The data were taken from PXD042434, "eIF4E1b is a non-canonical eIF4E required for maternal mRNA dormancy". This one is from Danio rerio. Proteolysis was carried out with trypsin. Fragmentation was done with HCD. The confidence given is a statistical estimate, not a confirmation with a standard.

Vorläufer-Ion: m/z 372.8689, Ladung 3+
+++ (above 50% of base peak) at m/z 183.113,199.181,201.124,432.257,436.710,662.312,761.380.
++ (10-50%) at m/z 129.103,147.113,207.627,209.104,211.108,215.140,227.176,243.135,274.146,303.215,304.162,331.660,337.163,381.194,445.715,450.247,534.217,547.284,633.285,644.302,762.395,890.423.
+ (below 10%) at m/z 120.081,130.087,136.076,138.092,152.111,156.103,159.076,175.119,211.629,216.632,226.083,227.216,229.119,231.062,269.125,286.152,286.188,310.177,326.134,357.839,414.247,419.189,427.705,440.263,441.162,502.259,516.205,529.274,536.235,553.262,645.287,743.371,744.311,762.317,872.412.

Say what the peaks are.
y(1) +K (147.113) | y(2) +R (303.215) | y(2)(2+) (152.111) | y(3) +E (432.257) | y(3)(2+) (216.632) | y(4) +D (547.284) | y(4)(2+) (274.146) | y(5) +D (662.312) | y(5)(2+) (331.660) | y(6) +V (761.380) | y(6)(2+) (381.194) | y(7) +E (890.423) | y(7)(2+) (445.715) | y(8)(2+) +I (502.259) | b(2) +LI (227.176) | y(1)-H2O (129.103) | y(1)-NH3 (130.087) | y(2)-NH3 (286.188) | y(3)-H2O (414.247) | y(3)-H2O(2+) (207.627) | y(4)-H2O (529.274) | y(5)-H2O (644.302) | y(5)-NH3 (645.287) | y(6)-H2O (743.371) | y(7)-H2O (872.412) | y(7)-H2O(2+) (436.710) | a(2) (199.181) | EV-CO internal (201.124) | EV-H2O internal (211.108) | IE-CO internal (215.140) | EV internal (229.119) | DD internal (231.062) | IE internal (243.135) | ER internal (286.152) | DDER internal (516.205)

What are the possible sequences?
  LIEVDDERK (0.99)

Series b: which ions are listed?
b2.

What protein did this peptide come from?
40S ribosomal protein S6 (rps6, Q6DHL6), residues 15 to 23.